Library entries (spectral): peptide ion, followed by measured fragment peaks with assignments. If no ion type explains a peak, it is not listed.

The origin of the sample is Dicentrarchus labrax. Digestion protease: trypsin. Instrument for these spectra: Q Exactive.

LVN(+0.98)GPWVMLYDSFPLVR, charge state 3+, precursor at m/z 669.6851
484.3232/100.00 [y4] 718.4222/72.41 [y6] 833.4499/68.65 [y7] 996.5134/57.28 [y8] 185.1644/34.89 [a2] 175.1186/32.30 [y1]
631.3900/24.30 [y5] 467.2968/23.52 [y4-NH3] 767.4065/21.50 [b7] 1109.5941/21.46 [y9] 1240.6351/18.76 [y10] 183.1488/16.83 [internal-PL-CO]
284.1386/16.60 [internal-PW] 898.4453/14.71 [b8] 383.2078/14.12 [internal-PWV] 217.1364/11.99 [internal-ML-CO] 211.1438/11.82 [internal-PL] 256.1436/11.78 [internal-PW-CO]
387.2702/11.11 [y3] 159.0913/10.22 [W immonium] 456.1860/10.08 [internal-N(+0.98)GPW] 213.1590/9.73 [b2] 279.0973/9.59 [internal-YD] 245.1308/9.31 [internal-ML]
242.6653/8.64 [y4 2+] 815.4366/8.02 [y7-H2O] 739.4114/7.21 [a7] 274.1862/7.18 [y2] 978.5004/7.01 [y8-H2O] 341.1596/6.31 [internal-GPW]
310.2114/5.74 [internal-PLV] 257.1598/5.63 [y2-NH3] 270.1078/5.36 [internal-N(+0.98)GP] 514.2474/5.34 [internal-PWVM] 1339.7113/4.79 [y11] 1011.5333/4.53 [b9]
ID confidence: 0.95